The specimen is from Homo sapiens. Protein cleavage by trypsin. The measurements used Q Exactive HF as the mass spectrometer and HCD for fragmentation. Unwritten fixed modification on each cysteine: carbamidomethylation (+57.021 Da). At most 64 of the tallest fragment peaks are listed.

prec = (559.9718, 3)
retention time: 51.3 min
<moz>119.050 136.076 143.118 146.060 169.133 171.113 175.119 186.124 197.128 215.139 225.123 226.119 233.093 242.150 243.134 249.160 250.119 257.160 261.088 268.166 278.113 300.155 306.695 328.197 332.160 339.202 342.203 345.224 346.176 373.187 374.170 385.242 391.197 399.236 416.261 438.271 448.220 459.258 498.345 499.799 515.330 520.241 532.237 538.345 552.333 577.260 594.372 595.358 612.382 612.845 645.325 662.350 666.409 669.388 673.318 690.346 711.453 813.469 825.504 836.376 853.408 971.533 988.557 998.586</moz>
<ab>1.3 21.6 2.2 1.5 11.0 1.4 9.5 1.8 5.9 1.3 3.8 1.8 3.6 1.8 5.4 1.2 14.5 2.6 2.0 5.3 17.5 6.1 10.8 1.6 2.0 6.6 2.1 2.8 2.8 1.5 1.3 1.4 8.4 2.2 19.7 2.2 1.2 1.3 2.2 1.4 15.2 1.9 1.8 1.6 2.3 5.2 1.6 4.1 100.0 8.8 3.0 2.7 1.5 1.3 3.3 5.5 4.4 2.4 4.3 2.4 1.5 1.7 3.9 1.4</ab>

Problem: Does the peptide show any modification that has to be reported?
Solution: None.

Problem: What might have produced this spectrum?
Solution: NYLEGIYNVPVAAVR
Posterior probability: 0.99

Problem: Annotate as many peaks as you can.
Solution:
  175.119 y1
  345.224 y3
  416.261 y4
  515.330 y5
  612.382 y6
  306.695 y6^2
  711.453 y7
  988.557 y9
  278.113 b2
  391.197 b3
  520.241 b4
  577.260 b5
  690.346 b6
  853.408 b7
  257.160 y2-NH3
  328.197 y3-NH3
  399.236 y4-NH3
  595.358 y6-NH3
  971.533 y9-NH3
  261.088 b2-NH3
  373.187 b3-H2O
  374.170 b3-NH3
  673.318 b6-NH3
  836.376 b7-NH3
  250.119 a2
  662.350 a6
  143.118 int(GI-CO)
  169.133 int(VP-CO)
  171.113 int(GI)
  197.128 int(VP)
  215.139 int(LE-CO)
  225.123 int(LE-H2O)
  242.150 int(VAA)
  243.134 int(LE)
  268.166 int(PVA)
  300.155 int(LEG)
  339.202 int(PVAA)
  438.271 int(PVAAV)
  448.220 int(GIYN)
  136.076 imm(Y)